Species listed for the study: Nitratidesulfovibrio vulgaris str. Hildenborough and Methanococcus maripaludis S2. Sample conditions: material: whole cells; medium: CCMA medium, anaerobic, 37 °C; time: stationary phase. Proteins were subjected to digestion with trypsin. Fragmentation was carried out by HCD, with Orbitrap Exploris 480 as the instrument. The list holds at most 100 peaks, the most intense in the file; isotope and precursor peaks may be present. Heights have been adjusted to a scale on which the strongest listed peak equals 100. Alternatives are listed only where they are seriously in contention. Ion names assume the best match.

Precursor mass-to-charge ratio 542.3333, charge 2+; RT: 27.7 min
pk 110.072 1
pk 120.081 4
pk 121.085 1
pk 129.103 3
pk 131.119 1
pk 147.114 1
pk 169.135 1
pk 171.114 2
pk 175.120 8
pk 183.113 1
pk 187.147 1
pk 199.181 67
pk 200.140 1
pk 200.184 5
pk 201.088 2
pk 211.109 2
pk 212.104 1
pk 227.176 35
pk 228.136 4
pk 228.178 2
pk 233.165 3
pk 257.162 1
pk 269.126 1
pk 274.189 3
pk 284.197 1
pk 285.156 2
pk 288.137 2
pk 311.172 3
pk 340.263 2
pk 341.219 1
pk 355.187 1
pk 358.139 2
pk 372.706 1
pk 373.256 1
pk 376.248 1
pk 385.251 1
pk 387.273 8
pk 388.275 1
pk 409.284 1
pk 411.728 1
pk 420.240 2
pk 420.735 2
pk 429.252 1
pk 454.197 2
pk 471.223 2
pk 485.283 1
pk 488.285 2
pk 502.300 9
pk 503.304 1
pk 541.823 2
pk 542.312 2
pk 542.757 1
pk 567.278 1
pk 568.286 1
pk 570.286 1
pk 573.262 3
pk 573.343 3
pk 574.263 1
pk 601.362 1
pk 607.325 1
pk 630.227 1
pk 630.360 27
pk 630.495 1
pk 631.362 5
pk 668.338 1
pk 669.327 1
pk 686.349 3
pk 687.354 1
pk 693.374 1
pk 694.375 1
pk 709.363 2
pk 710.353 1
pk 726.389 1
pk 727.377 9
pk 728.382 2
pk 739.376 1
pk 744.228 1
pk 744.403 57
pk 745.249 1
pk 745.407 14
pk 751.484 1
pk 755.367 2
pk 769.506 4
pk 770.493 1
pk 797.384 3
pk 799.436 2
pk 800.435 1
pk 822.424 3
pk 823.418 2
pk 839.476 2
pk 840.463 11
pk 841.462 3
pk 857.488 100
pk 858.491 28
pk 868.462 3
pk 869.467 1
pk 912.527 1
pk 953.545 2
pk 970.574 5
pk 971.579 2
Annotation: 175.120 = y1 | 274.189 = y2 | 387.273 = y3 | 502.300 = y4 | 573.343 = y5 | 630.360 = y6 | 744.403 = y7 | 372.706 = y7^2 | 857.488 = y8 | 429.252 = y8^2 | 970.574 = y9 | 227.176 = b2 | 340.263 = b3 | 257.162 = y2-NH3 | 726.389 = y7-H2O | 727.377 = y7-NH3 | 839.476 = y8-H2O | 840.463 = y8-NH3 | 420.240 = y8-H2O^2 | 420.735 = y8-NH3^2 | 953.545 = y9-NH3 | 199.181 = a2 | 200.140 = internal LN-CO | 228.136 = internal LN | 285.156 = internal LNG | 341.219 = internal ILN | 358.139 = internal NGAD | 200.184 = a2+i | 228.178 = b2+i | 388.275 = y3+i | 503.304 = y4+i | 631.362 = y6+i | 728.382 = y7-NH3+i | 745.407 = y7+i | 841.462 = y8-NH3+i | 858.491 = y8+i | 971.579 = y9+i
Candidates, best first:
#1 LILNGADIVR, 99%
Modifications: none
Calculated monoisotopic mass: 1082.6448 Da
Error: +6.7 ppm
Backbone bonds with an ion: 9 of 9
Organism: Nitratidesulfovibrio vulgaris
Measured neutral mass: 1082.652 Da
Stretches of unproven order: none